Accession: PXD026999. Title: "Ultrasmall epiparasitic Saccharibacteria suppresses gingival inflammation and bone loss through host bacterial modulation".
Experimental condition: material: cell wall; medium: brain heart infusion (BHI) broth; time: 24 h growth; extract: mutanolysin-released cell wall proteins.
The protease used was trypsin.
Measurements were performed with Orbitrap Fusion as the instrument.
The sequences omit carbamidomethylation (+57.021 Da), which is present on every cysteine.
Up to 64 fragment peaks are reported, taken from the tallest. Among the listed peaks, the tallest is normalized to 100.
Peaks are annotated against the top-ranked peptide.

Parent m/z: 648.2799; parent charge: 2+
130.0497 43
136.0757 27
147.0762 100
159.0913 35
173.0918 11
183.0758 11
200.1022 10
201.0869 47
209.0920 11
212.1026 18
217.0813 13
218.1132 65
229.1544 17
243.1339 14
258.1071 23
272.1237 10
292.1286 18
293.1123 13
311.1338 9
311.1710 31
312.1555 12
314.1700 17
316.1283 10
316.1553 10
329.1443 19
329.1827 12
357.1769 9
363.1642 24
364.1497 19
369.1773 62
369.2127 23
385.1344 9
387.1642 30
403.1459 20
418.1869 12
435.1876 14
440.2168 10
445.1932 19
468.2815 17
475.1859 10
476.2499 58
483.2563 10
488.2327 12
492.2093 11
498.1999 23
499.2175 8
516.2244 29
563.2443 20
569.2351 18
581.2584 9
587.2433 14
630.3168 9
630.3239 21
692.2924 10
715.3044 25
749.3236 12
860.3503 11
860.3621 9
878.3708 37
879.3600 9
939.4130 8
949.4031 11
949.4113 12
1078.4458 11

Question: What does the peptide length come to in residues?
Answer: 11 residues.

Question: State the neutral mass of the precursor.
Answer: 1294.545 Da. Working: subtract the proton mass 1.00728 from the m/z, then multiply by 2.

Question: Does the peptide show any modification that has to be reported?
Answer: No.

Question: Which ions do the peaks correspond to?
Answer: 130.0497 -> y1-NH3; 136.0757 -> Y immonium; 147.0762 -> y1; 159.0913 -> W immonium; 173.0918 -> a2; 183.0758 -> b2-H2O; 200.1022 -> y2-H2O; 201.0869 -> b2; 218.1132 -> y2; 272.1237 -> internal AEA; 292.1286 -> internal QY; 316.1283 -> internal WE; 329.1443 -> y3-H2O; 363.1642 -> internal AQY; 364.1497 -> internal YAE; 387.1642 -> b3; 435.1876 -> internal YAEA; 492.2093 -> internal EAQY; 498.1999 -> b4-H2O; 563.2443 -> y5-H2O; 569.2351 -> b5-H2O; 581.2584 -> y5; 587.2433 -> b5; 692.2924 -> y6-NH3; 715.3044 -> b6; 860.3621 -> b7-H2O; 878.3708 -> b7; 949.4031 -> b8; 1078.4458 -> b9

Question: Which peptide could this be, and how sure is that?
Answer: EAWEAQYAEAQ
Estimated confidence: 0.99
Close rivals: none close